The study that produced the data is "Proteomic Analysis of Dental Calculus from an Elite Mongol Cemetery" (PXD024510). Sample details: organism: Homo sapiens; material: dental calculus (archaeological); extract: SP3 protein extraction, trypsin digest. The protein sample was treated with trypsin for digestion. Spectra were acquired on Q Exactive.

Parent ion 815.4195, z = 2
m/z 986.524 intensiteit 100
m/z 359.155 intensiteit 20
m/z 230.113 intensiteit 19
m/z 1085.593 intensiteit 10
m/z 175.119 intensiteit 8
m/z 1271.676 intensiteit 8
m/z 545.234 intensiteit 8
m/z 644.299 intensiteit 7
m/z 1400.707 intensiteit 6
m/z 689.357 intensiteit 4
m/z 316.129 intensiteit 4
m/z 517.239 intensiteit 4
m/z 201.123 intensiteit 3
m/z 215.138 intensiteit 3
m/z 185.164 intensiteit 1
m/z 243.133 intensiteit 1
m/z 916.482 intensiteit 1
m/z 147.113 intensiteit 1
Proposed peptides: {"TQEWVPSIGLSQER": 0.90}
Modifications: none; Formula: C71H112N20O24; Precursor mass error: +5.3 ppm; Share of listed intensity explained: 97%; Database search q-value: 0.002
Annotated peaks: 986.524 is y9; 359.155 is b3; 230.113 is b2; 1085.593 is y10; 175.119 is y1; 1271.676 is y11; 545.234 is b4; 644.299 is b5; 1400.707 is y12; 689.357 is y6; 316.129 is internal EW; 517.239 is a4; 201.123 is internal SI